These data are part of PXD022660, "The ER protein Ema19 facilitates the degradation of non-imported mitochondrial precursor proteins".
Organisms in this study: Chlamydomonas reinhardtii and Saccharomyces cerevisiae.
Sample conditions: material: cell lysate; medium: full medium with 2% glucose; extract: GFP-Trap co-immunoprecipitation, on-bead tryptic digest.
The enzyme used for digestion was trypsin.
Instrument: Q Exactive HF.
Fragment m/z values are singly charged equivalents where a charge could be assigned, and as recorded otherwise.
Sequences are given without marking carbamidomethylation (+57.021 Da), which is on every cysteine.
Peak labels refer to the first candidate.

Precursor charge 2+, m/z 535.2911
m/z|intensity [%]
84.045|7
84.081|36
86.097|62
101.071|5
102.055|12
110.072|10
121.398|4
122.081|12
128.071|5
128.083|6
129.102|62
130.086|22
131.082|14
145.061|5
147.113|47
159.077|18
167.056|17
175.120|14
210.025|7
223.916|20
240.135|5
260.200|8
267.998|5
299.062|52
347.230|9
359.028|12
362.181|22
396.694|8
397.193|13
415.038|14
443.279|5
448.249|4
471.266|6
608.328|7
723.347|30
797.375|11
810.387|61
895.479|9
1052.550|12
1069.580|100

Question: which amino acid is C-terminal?
Residue: lysine (K).

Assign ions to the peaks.
84.08 is immonium K-NH3 | 86.10 is immonium L/I | 110.07 is immonium H | 129.10 is y1-H2O | 130.09 is y1-NH3 | 147.11 is y1 | 260.20 is y2 | 347.23 is y3 | 362.18 is b6++ | 396.69 is b7-H2O++ | 471.27 is b4 | 608.33 is b5 | 810.39 is b7 | 1069.58 is precursor

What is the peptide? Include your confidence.
RSNIHDSIK
Conf.: confident

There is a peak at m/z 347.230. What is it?
What appears at m/z 347.230 is y3, namely the last 3 residues (SIK), charge 1+.